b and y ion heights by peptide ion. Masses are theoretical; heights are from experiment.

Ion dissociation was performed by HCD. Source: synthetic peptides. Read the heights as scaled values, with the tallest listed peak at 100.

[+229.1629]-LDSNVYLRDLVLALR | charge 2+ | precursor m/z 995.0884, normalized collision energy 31
175.119 ... 20 y1
458.281 ... 10 b2
684.477 ... 20 y6
766.451 ... 100 y13^2

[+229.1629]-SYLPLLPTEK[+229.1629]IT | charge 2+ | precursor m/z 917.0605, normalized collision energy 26
480.266 ... 1 b2
593.350 ... 6 b3
800.989 ... 1 b10^2
803.486 ... 1 b5
857.531 ... 3 b11^2
916.570 ... 16 b6
917.551 ... 100 y6
1240.771 ... 6 y9

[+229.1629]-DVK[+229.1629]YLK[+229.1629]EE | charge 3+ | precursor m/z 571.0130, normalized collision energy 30
345.197 ... 100 b1
401.265 ... 48 b3^2
444.266 ... 19 b2
482.797 ... 45 b4^2
539.339 ... 49 b5^2
634.387 ... 65 y6^2
683.921 ... 83 y7^2
747.445 ... 23 y4
910.508 ... 15 y5

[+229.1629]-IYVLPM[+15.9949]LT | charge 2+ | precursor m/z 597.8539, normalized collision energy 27
233.150 ... 7 y2
343.254 ... 2 b1
477.238 ... 23 y4
506.318 ... 3 b2
590.322 ... 1 y5
605.386 ... 20 b3
718.470 ... 100 b4
962.558 ... 21 b6

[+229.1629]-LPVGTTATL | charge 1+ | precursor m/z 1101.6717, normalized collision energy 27
343.254 ... 59 b1
440.307 ... 5 b2
539.375 ... 27 b3
563.304 ... 3 y6
596.397 ... 11 b4
697.445 ... 18 b5
759.425 ... 100 y8
798.492 ... 20 b6
869.529 ... 34 b7
970.577 ... 42 b8

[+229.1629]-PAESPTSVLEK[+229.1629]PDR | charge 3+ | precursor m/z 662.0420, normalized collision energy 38
175.119 ... 100 y1
290.146 ... 2 y2
327.223 ... 2 b1
372.732 ... 54 y4^2
387.199 ... 31 y3
398.260 ... 16 b2
437.253 ... 5 y5^2
493.795 ... 8 y6^2
527.303 ... 36 b3
543.329 ... 4 y7^2
586.845 ... 6 y8^2
614.335 ... 43 b4
637.369 ... 1 y9^2
685.896 ... 16 y10^2
729.412 ... 19 y11^2
744.457 ... 12 y4
793.933 ... 6 y12^2
799.464 ... 15 b11^2
812.435 ... 9 b6
829.452 ... 7 y13^2
873.499 ... 10 y5
899.467 ... 15 b7
905.504 ... 30 b13^2
986.583 ... 12 y6
998.536 ... 9 b8
1085.652 ... 4 y7
1111.620 ... 3 b9
1172.684 ... 5 y8
1240.662 ... 5 b10
1273.731 ... 3 y9
1370.784 ... 11 y10
1457.816 ... 3 y11
1586.859 ... 1 y12
1657.896 ... 1 y13

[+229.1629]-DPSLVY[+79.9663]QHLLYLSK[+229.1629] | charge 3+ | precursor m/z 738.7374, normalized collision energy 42
345.197 ... 100 b1
376.276 ... 62 y1
442.250 ... 2 b2
463.308 ... 74 y2
529.282 ... 25 b3
576.392 ... 52 y3
625.294 ... 22 b8^2
642.366 ... 78 b4
681.836 ... 5 b9^2
739.455 ... 62 y4
741.434 ... 79 b5
852.539 ... 43 y5
965.623 ... 14 y6
984.464 ... 24 b6
1102.682 ... 5 y7
1112.523 ... 28 b7

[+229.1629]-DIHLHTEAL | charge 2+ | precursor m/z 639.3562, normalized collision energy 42
132.102 ... 4 y1
203.139 ... 5 y2
345.197 ... 54 b1
354.716 ... 2 b4^2
423.245 ... 9 b5^2
458.281 ... 63 b2
473.769 ... 3 b6^2
538.290 ... 2 b7^2
570.288 ... 2 y5
573.809 ... 1 b8^2
595.340 ... 100 b3
708.424 ... 35 b4

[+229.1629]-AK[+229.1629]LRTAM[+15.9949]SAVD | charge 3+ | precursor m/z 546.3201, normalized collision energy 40
134.045 ... 58 y1
233.113 ... 68 y2
301.207 ... 8 b1
329.736 ... 8 b2^2
464.329 ... 11 b4^2
514.853 ... 8 b5^2
550.371 ... 29 b6^2
623.889 ... 26 b7^2
667.405 ... 100 b8^2
702.924 ... 68 b9^2
752.458 ... 5 b10^2

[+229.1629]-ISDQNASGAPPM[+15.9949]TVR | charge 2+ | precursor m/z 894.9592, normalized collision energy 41
175.119 ... 58 y1
274.187 ... 35 y2
343.254 ... 48 b1
375.235 ... 19 y3
394.210 ... 10 y7^2
430.286 ... 19 b2
501.755 ... 1 y10^2
545.313 ... 100 b3
619.323 ... 2 y5
673.372 ... 27 b4
787.415 ... 33 y7
858.452 ... 19 b6
945.484 ... 14 b7
1002.505 ... 38 y10
1073.542 ... 36 b9
1170.595 ... 1 b10

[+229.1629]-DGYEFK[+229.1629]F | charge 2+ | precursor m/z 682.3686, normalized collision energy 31
345.197 ... 61 b1
402.219 ... 14 b2
523.344 ... 26 y2
565.282 ... 28 b3
599.829 ... 100 b6^2
670.413 ... 67 y3
694.325 ... 71 b4
799.455 ... 30 y4
841.393 ... 29 b5
962.518 ... 16 y5
1019.540 ... 91 y6

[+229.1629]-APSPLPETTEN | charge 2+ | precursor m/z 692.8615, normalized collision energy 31
133.061 ... 6 y1
262.103 ... 4 y2
301.207 ... 8 b1
363.151 ... 3 y3
464.199 ... 2 y4
485.292 ... 10 b3
582.345 ... 2 b4
690.294 ... 12 y6
695.429 ... 100 b5
921.524 ... 12 b7
1022.572 ... 5 b8
1123.620 ... 3 b9
1252.662 ... 1 b10

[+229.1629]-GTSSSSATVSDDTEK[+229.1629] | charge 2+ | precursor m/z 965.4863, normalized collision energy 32
376.276 ... 64 y1
475.271 ... 20 b3
562.303 ... 18 b4
606.366 ... 100 y3
649.335 ... 17 b5
721.393 ... 68 y4
736.367 ... 21 b6
807.405 ... 30 b7
908.452 ... 29 b8
923.452 ... 61 y6
1007.521 ... 50 b9
1123.568 ... 24 y8
1194.605 ... 20 y9
1209.580 ... 49 b11
1281.637 ... 26 y10
1324.607 ... 90 b12
1368.669 ... 19 y11
1542.733 ... 13 y13
1554.697 ... 24 b14

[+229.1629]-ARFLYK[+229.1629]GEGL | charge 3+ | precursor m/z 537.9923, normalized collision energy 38
132.102 ... 57 y1
189.123 ... 100 y2
229.158 ... 81 b2^2
301.207 ... 14 b1
302.692 ... 19 b3^2
318.166 ... 3 y3
359.234 ... 16 b4^2
375.187 ... 8 y4
440.766 ... 14 b5^2
448.258 ... 3 y6^2
457.308 ... 8 b2
604.377 ... 3 b3
656.385 ... 8 y9^2
712.427 ... 14 b8^2
717.461 ... 11 b4
732.445 ... 65 y5
740.937 ... 11 b9^2
880.524 ... 19 b5
895.509 ... 35 y6
1008.593 ... 8 y7
1155.661 ... 8 y8